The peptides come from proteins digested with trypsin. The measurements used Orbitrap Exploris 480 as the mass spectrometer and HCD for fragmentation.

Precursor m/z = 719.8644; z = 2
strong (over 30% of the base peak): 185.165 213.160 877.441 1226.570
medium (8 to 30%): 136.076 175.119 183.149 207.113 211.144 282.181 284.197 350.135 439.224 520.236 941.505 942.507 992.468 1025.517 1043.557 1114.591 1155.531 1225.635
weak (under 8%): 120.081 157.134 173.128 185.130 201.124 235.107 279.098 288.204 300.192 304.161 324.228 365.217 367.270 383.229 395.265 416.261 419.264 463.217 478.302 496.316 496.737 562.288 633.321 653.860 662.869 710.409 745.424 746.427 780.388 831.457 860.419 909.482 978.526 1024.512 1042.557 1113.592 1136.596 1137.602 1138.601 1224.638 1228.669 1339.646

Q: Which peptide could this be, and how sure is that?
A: VLAYDPFLSEER
P(correct): 0.99

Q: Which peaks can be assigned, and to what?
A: y_1 = 175.119 | y_2 = 304.161 | y_4 = 520.236 | y_5 = 633.321 | y_6 = 780.388 | y_7 = 877.441 | y_7²⁺ = 439.224 | y_8 = 992.468 | y_8²⁺ = 496.737 | y_9 = 1155.531 | y_10 = 1226.570 | y_11 = 1339.646 | b_2 = 213.160 | b_3 = 284.197 | b_5 = 562.288 | y_7-NH3 = 860.419 | a_2 = 185.165 | internal LA-CO = 157.134 | internal LS-CO = 173.128 | internal LA = 185.130 | internal LS = 201.124 | internal AY-CO = 207.113 | internal AY = 235.107 | internal YD = 279.098 | internal AYD = 350.135 | internal LAYD = 463.217 | imm F = 120.081 | imm Y = 136.076
Probably co-isolated: LPLATPAELDAAVR (2+, m/z 718.91): b_2 = 211.144 | b_3 = 324.228 | b_4 = 395.265 | y_4 = 416.261 | b_5 = 496.316 | y_9 = 941.505 | y_10 = 1042.557 | y_11 = 1113.592